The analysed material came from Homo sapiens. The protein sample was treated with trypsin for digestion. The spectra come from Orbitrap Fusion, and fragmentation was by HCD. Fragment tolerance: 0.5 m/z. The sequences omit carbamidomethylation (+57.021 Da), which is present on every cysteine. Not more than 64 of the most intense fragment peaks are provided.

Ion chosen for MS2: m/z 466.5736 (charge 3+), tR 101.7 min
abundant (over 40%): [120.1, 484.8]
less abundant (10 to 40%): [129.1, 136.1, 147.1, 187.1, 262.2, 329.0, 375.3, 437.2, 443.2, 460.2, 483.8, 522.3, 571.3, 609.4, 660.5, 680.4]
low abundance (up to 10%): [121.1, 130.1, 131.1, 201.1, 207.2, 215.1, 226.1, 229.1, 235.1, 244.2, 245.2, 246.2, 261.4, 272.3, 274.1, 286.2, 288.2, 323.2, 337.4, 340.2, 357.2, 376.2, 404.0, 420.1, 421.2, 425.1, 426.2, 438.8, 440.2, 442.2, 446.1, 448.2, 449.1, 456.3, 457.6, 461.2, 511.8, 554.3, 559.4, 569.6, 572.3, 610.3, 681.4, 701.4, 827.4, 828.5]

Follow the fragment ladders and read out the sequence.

With m/z 466.5736 and charge 3+, the precursor has a neutral mass of 1396.699 Da.

We read the y series from the C-terminus, starting from water plus a proton (19.018):
y1 147.1: +128.1 = K/Q
y2 262.2: +115.1 = D
y3 375.3: +113.1 = L/I
y4 522.3: +147.0 = F
y5 609.4: +87.1 = S
y6 680.4: +71.0 = A
y7 827.4: +147.0 = F
Step from the last y ion to MH+: 570.3 = a stretch of undetermined residues

b ladder, starting at 1.007 for a proton, read from the N-terminus:
b2 215.1: +214.1 = a gap, perhaps D + V, or L/I + T
b4 443.2: +228.1 = a gap, perhaps D + L/I, or E + V, or M + P, or N + N
b5 571.3: +128.1 = K/Q

The steps fix <214.1><228.1>(K/Q)FASFLD(K/Q), where a mass stands for residues that they leave open. L stands for leucine or isoleucine, which have the same mass.

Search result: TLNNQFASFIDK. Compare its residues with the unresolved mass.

TL accounts for the 214.1 gap (calc. 214.132).
NN accounts for the 228.1 gap (calc. 228.086).
Whole peptide: calculated 1396.699 Da, measured 1396.699.

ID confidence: high
Peak identities: imm(F) at 120.1; y1-H2O at 129.1; y1 at 147.1; a2 at 187.1; b2 at 215.1; y2-H2O at 244.2; y2 at 262.2; y3-H2O at 357.2; y3 at 375.3; y3 M+1 at 376.2; b8++ at 438.8; b4 at 443.2; y4 at 522.3; b5-NH3 at 554.3; b5 at 571.3; b5 M+1 at 572.3; y5 at 609.4; y5 M+1 at 610.3; y6 at 680.4; y6 M+1 at 681.4; b6-NH3 at 701.4; y7 at 827.4; y7 M+1 at 828.5